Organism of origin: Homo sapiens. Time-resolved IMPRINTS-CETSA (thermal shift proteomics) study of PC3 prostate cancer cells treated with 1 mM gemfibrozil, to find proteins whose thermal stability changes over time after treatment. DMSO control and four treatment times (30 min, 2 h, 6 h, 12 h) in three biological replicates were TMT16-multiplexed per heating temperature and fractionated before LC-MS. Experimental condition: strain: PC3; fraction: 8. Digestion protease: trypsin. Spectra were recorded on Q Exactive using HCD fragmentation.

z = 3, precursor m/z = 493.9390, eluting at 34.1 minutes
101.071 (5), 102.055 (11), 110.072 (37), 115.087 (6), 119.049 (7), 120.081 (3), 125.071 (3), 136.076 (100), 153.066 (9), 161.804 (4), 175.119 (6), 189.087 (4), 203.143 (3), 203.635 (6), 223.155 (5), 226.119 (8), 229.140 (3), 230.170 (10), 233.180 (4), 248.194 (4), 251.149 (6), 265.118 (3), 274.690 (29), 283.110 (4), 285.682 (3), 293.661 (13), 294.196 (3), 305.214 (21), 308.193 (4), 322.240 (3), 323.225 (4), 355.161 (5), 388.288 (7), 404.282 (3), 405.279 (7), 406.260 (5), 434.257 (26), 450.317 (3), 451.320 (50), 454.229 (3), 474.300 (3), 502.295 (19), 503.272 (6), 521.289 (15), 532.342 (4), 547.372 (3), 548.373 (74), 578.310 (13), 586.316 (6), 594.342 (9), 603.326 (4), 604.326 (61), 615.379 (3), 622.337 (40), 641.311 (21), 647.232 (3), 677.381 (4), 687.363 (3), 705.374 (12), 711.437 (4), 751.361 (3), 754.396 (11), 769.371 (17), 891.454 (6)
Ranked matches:
- (tmtpro)-ESTM(ox)YPK(tmtpro), 99%
Modifications: a TMTpro tag on the N-terminus, oxidation on M4 and a TMTpro tag on K7 | Formula: C53[13C]14H108N10[15N]4O20S | Theoretical neutral mass: 1478.7936 Da | Matched intensity: 62% | Cleavages seen: 6 of 6 | Organism: Homo sapiens | Measured neutral mass: 1478.795 Da | Stretches of unproven order: none
Ions assigned:
| m/z | ion |
|---|---|
| 136.076 | imm Y |
| 548.373 | y2 |
| 604.326 | b3-H2O |
| 451.320 | y1 |
| 622.337 | b3 |
| 274.690 | y2^2+ |
| 434.257 | b1 |
| 305.214 | cleaved tag |
| 769.371 | b4 |
| 521.289 | b2 |
| 705.374 | b4-CH4SO |
| 102.055 | imm E |
| 594.342 | a3 |
| 406.260 | a1 |
| 189.087 | int. ST |
| 711.437 | y3 |
| 751.361 | b4-H2O |